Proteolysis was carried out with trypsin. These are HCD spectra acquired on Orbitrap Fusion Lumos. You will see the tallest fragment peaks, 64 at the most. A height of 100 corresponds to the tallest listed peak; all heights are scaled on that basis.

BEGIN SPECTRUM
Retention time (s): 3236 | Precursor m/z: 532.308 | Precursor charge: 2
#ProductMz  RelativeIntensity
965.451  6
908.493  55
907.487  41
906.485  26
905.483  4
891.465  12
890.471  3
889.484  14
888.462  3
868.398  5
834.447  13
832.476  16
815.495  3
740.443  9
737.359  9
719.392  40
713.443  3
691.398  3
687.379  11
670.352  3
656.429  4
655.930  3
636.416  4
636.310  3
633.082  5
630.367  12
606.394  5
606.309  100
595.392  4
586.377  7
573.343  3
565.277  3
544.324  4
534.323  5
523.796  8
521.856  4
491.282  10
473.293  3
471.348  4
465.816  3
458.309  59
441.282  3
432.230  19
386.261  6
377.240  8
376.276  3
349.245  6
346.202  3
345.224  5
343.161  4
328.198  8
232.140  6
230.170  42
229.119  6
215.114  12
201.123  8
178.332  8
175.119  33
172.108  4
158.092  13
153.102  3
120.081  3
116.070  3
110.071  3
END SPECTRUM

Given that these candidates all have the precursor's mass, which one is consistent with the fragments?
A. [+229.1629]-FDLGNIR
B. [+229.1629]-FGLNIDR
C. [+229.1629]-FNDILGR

Candidate C.

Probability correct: 99%
Interpreted peaks:
606.309: b3
458.309: y4
230.170: whole tag
719.392: b4
175.119: y1
832.476: b5
158.092: y1-NH3
215.114: y2-NH3
687.379: y6
491.282: b2
201.123: DI-CO internal
523.796: prec-NH3++
328.198: y3-NH3
377.240: b1
229.119: DI internal
232.140: y2
349.245: a1
345.224: y3
343.161: NDI internal
120.081: imm F
691.398: a4
670.352: y6-NH3
441.282: y4-NH3